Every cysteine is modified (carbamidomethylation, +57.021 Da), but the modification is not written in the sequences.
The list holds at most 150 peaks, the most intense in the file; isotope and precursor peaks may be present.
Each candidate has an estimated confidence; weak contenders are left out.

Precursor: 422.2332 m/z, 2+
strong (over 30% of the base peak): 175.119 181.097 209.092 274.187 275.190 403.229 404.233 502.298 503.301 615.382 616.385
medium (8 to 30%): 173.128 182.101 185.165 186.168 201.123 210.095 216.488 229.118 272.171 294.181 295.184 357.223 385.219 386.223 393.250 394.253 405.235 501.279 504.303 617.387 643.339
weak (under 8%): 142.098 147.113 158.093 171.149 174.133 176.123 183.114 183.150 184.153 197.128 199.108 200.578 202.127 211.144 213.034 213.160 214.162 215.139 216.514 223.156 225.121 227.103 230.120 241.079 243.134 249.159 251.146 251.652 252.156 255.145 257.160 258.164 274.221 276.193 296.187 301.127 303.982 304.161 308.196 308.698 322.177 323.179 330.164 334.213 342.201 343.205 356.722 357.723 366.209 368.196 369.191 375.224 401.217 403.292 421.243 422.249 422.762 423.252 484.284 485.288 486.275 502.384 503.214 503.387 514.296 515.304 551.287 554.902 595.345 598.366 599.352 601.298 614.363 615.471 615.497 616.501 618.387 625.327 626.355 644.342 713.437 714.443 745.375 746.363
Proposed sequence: SLEIEPR - 0.60; SLELEPR - 0.30
Leucine and isoleucine cannot be told apart here.
Fragment annotation (first sequence): 158.093 -> y1-17 | 173.128 -> a2 | 174.133 -> a2 isotope | 175.119 -> y1 | 176.123 -> y1 isotope | 183.114 -> b2-18 | 201.123 -> b2 | 202.127 -> b2 isotope | 255.145 -> y2-17 | 272.171 -> y2 | 322.177 -> y5^2+ | 330.164 -> b3 | 401.217 -> y3 | 514.296 -> y4 | 515.304 -> y4 isotope | 625.327 -> y5-18 | 643.339 -> y5 | 644.342 -> y5 isotope

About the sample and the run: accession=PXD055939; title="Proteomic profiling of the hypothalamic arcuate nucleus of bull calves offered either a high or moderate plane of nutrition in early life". Organism of origin: Bos taurus. Proteins were cut into peptides with trypsin. The fragmentation method was HCD, and the measurements were made on Q Exactive HF.